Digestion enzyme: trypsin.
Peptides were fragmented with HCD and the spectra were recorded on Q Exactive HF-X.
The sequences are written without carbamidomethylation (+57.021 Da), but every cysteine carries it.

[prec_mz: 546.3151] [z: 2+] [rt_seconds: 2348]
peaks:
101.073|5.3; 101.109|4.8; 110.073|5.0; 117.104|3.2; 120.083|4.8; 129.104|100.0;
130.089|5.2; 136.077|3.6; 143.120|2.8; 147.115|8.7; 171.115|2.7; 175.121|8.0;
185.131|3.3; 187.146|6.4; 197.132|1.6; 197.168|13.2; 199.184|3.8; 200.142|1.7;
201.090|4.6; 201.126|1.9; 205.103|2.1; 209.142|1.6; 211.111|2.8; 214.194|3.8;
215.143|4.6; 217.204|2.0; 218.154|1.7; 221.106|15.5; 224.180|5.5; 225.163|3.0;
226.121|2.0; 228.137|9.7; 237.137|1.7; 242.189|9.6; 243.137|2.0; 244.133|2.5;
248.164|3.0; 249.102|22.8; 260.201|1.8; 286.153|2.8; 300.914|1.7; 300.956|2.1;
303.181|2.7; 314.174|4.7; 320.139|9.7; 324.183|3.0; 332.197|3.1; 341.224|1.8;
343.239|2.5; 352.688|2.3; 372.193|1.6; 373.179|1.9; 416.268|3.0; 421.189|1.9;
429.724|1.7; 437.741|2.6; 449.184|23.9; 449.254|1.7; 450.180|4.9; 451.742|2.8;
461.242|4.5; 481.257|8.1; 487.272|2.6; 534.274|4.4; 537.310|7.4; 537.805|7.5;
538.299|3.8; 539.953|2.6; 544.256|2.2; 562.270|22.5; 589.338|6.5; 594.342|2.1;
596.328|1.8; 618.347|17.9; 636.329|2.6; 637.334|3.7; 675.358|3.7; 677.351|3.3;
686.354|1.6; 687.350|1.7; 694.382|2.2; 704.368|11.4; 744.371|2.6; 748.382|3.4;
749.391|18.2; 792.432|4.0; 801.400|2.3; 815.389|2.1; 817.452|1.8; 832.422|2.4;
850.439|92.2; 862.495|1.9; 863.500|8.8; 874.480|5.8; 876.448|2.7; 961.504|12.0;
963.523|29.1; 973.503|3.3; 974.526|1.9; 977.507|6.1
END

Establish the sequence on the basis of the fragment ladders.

Given a precursor m/z of 546.3151 and a charge of 2+, the neutral mass equals 1090.616 Da.

Here is the y series, read from the C-terminus and starting from water plus a proton (19.018):
y1 175.121: +156.103 = R
y2 303.181: +128.060 = Q
y3 416.268: +113.087 = L/I
y5 618.347: +202.079 = a gap, perhaps A + M, or T + T
y6 749.391: +131.044 = M
y7 850.439: +101.048 = T
y8 963.523: +113.084 = L/I
MH+ minus the last y ion: 128.10 = K

Take a proton (1.007) as the start and read the b series from the N-terminus:
b2 242.189: +241.182 = a gap, perhaps K + L/I
b3 343.239: +101.050 = T

Sequence with mass gaps: KLTM(202.079 Da)LQR. Mass does not tell L from I, so L stands for either.

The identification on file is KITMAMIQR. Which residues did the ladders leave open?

202.079: AM, 202.078 by calculation
Total: 1090.599 Da calculated, 1090.616 Da from the precursor.

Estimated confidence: near certain, 99%
Peaks accounted for:
175.121  y1
303.181  y2
416.268  y3
618.347  y5
749.391  y6
850.439  y7
963.523  y8
242.189  b2
343.239  b3
286.153  y2-NH3
832.422  y7-H2O
224.180  b2-H2O
225.163  b2-NH3
101.109  a1
214.194  a2
537.310  precursor-H2O++
537.805  precursor-NH3++
101.073  Imm-Q